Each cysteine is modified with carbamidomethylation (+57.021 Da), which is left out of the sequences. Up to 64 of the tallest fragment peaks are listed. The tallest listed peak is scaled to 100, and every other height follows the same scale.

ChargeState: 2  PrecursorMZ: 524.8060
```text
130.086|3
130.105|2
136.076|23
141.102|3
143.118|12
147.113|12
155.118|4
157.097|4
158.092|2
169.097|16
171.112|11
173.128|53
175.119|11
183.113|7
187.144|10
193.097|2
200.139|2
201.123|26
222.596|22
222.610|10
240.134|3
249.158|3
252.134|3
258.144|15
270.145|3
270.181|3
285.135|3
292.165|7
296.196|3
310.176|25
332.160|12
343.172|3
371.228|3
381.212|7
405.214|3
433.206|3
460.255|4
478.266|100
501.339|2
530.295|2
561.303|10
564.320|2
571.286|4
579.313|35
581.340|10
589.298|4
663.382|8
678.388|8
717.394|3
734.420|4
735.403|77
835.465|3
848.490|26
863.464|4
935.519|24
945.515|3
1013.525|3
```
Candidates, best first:
1. LSLGVTPAYK, probability 99%
Mods: none
Elemental formula: C49H81N11O14
Precursor error: +1.0 ppm
Share of listed intensity explained: 81%
Bond coverage: 9 of 9
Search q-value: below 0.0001
From protein: Carbamoyl-phosphate synthase large chain (KK1_014037, A0A151SV23)
Protein positions: 507-516
Taxon: Cajanus cajan
Stretches of unproven order: none
Fragment ions: [(130.086, "y(1)-NH3"), (136.076, "Imm-Y"), (141.102, "PA-CO internal"), (143.118, "LG-CO internal"), (147.113, "y(1)"), (157.097, "GV internal"), (169.097, "PA internal"), (171.112, "LG internal"), (173.128, "a(2)"), (183.113, "b(2)-H2O"), (201.123, "b(2)"), (240.134, "SLG-H2O internal"), (252.134, "TPA-H2O internal"), (258.144, "SLG internal"), (270.145, "TPA internal"), (270.181, "LGV internal"), (292.165, "y(2)-H2O"), (296.196, "b(3)-H2O"), (310.176, "y(2)"), (332.160, "PAY internal"), (371.228, "b(4)"), (381.212, "y(3)"), (433.206, "TPAY internal"), (460.255, "y(4)-H2O"), (478.266, "y(4)"), (561.303, "y(5)-H2O"), (579.313, "y(5)"), (678.388, "y(6)"), (717.394, "y(7)-H2O"), (735.403, "y(7)"), (848.490, "y(8)"), (935.519, "y(9)")]

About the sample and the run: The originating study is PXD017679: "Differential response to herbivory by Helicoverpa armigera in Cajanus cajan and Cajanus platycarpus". The sample originates from Cajanus cajan. Sample conditions: material: leaf. Protein digestion was performed with trypsin. Spectra were acquired on Q Exactive HF.